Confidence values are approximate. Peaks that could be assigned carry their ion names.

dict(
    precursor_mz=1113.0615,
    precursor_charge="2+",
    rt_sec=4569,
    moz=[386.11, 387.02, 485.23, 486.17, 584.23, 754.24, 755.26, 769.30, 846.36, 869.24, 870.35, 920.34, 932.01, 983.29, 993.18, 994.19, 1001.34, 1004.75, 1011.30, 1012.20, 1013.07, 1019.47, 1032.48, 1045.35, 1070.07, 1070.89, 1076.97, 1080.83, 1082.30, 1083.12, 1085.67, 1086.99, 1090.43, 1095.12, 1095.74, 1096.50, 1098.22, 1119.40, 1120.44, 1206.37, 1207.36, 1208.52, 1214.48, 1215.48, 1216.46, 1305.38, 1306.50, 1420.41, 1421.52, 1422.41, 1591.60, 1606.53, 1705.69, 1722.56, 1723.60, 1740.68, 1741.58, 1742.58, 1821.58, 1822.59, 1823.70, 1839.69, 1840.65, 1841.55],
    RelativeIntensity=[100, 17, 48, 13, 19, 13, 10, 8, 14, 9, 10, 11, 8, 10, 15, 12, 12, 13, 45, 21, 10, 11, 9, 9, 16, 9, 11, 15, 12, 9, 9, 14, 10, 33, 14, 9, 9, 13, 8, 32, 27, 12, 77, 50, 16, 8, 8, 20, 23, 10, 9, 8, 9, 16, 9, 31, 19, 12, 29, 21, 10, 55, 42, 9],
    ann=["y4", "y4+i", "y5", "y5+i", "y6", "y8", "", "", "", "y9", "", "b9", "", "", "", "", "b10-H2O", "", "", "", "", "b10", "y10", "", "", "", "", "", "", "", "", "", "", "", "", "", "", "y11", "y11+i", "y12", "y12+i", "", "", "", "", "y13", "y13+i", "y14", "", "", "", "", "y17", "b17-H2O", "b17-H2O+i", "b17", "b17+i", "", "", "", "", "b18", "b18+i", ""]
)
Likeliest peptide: LTASFDGIDVSSYDGLVVPGGR [very high]
Mods: none; Share of listed intensity explained: 47%; Bonds covered: 11 of 21; Neutral mass: 2224.108 Da; Stretches of unproven order: L1-F5, D6-I8, G15-L16, P19-R22

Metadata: The proteins underwent trypsin digestion. Fragmentation technique: CID. Fragment masses are of low resolution, good to about 0.5 m/z.